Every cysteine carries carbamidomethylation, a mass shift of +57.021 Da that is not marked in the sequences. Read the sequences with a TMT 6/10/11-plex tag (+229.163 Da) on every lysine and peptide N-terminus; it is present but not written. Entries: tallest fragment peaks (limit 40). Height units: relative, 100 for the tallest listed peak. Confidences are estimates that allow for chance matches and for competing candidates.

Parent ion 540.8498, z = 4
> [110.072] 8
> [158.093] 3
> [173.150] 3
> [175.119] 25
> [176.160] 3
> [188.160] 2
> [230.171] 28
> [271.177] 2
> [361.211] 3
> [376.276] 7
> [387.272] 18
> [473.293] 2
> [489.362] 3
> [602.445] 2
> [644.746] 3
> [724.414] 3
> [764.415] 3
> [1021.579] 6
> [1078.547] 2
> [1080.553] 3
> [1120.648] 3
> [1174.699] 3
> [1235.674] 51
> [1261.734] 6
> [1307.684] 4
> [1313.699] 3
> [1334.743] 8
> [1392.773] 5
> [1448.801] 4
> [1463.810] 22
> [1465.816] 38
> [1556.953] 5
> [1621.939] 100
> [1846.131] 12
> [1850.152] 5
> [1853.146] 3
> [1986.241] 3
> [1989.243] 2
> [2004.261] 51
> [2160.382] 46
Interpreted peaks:
y1	376.276
y2	489.362
y3	602.445
precursor	2160.382
cleaved tag	230.171
Matches: {"IKEENEKLLK": "fairly confident, 90%"}
Mods: only the fixed ones
Error: +0.0 ppm
Intensity explained: 17%
From protein: DNA topoisomerase 1 (TOP1, P11387)
Organism: Homo sapiens
Precursor neutral mass: 2159.370 Da

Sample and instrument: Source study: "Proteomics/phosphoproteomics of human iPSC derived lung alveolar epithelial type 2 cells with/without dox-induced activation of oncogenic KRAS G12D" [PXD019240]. The biological material was derived from Homo sapiens. Experimental condition: strain: iPSC line with NKX2-1 GFP and SFTPC tdTomato reporters; material: iPSC-derived alveolar epithelial type 2 cells; genotype: doxycycline-inducible KRAS G12D in AAVS1; extract: whole proteome; tmt mix: doxycycline vs vehicle. Protein cleavage by trypsin. The peptides were measured on Q Exactive HF-X. These are deconvoluted peaks, so an ion of higher charge, the precursor included, can appear at its 1+ m/z.